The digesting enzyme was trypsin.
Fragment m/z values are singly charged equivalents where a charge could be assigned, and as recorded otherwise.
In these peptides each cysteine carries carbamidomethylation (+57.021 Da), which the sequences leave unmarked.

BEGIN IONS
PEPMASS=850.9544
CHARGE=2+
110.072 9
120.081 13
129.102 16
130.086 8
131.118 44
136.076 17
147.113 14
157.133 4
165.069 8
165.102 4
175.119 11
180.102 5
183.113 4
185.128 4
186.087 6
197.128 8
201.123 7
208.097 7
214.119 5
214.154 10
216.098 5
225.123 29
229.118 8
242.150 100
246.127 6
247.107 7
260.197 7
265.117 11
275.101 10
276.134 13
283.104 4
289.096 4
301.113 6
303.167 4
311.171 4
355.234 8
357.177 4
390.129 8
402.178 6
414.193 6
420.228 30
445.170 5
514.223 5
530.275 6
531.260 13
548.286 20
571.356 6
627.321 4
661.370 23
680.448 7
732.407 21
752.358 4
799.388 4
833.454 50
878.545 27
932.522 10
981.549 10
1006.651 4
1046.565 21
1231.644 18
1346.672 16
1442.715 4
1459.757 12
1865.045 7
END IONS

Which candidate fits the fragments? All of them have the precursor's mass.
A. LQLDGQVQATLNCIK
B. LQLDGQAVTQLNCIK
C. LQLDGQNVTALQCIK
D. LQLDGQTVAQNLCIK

Chosen: C (LQLDGQNVTALQCIK). Matched b and y fragment ions: 9 for A, 9 for B, 14 for C and 9 for D.

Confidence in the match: 99%
Ion assignments:
mz,ion
242.150,b2
833.454,y7
420.228,y3
225.123,b2-NH3
661.370,y5
732.407,y6
1046.565,y9
548.286,y4
1231.644,y11
1346.672,y12
129.102,y1-H2O
147.113,y1
531.260,y4-NH3
1459.757,y13
214.154,a2
932.522,y8
229.118,int(LD)
130.086,y1-NH3
355.234,b3
201.123,int(VT)
260.197,y2
530.275,y4-H2O
301.113,int(DGQ)
186.087,int(GQ)
402.178,int(LQC)
214.119,int(NV)
157.133,int(AL-CO)
183.113,int(VT-H2O)
289.096,int(QC)
752.358,b7-NH3
357.177,int(QLD)
185.128,int(AL)